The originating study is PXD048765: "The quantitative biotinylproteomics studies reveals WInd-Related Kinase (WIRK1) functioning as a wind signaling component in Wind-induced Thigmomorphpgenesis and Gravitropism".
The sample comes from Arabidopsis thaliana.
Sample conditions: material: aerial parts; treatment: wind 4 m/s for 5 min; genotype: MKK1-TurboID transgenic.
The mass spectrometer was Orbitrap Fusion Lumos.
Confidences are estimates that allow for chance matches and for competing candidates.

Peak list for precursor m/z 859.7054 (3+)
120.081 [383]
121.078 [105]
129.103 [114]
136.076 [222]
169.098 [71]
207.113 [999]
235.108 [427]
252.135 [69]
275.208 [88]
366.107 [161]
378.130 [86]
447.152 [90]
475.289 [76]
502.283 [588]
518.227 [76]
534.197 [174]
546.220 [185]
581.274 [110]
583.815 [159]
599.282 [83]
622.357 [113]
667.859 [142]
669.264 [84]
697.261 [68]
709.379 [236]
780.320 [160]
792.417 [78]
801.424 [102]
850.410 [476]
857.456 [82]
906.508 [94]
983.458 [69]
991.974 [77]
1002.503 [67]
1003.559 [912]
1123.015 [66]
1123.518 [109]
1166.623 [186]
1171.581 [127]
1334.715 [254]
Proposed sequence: SFFDDS[+79.9663]VPST[+79.9663]PAYPGNLFAEKK
Conf.: probable, 95%
Also possible: none in contention
Elemental formula: C112H163N25O41P2 | Monoisotopic mass: 2576.0914 Da | Intensity explained: 84% | Measured neutral mass: 2576.094 Da
Ions assigned:
120.081 [383] F immonium
121.078 [105] ?
129.103 [114] y1-H2O
136.076 [222] Y immonium
169.098 [71] PA internal
207.113 [999] a2
235.108 [427] b2
252.135 [69] ?
275.208 [88] y2
366.107 [161] PST[+79.9663] internal
378.130 [86] FDD internal
447.152 [90] ?
475.289 [76] y4
502.283 [588] y9^2
518.227 [76] ?
534.197 [174] PST[+79.9663]PA internal
546.220 [185] ?
581.274 [110] ?
583.815 [159] y10^2
599.282 [83] ?
622.357 [113] y5
667.859 [142] y12^2
669.264 [84] ?
697.261 [68] PST[+79.9663]PAY internal
709.379 [236] y13-H3PO4^2
780.320 [160] b7-H3PO4
792.417 [78] ?
801.424 [102] y15-H3PO4^2
850.410 [476] y15^2
857.456 [82] ?
906.508 [94] y8
983.458 [69] ?
991.974 [77] y18-H3PO4^2
1002.503 [67] ?
1003.559 [912] y9
1123.015 [66] y20-H3PO4^2
1123.518 [109] y20-H3PO4^2+i
1166.623 [186] y10
1171.581 [127] ?
1334.715 [254] y12